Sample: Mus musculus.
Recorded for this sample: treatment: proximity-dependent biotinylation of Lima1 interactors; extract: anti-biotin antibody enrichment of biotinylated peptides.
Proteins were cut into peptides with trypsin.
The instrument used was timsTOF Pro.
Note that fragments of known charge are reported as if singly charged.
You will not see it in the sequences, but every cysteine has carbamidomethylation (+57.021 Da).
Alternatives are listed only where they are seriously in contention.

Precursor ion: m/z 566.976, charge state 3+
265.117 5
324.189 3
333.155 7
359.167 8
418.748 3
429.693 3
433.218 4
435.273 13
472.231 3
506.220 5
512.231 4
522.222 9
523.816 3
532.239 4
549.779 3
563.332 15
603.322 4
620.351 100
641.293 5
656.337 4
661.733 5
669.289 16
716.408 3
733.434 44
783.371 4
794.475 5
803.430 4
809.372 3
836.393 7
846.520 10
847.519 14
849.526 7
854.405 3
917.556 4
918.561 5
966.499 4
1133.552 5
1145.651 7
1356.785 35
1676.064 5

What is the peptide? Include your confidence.
YTEQFLALIGQFIR, very strong, 99%

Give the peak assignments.
y3 at 435.273; y4 at 563.332; y5 at 620.351; y6 at 733.434; y7 at 846.520; y8 at 917.556; b2 at 265.117; b4 at 522.222; b5 at 669.289; b8 at 966.499; y5-NH3 at 603.322; y6-NH3 at 716.408; b7-NH3 at 836.393; a5 at 641.293; internal-GQF at 333.155; y8 13C at 918.561

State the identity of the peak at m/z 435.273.
At m/z 435.273 the ion is y3, which denotes the last 3 residues (FIR), charge 1+.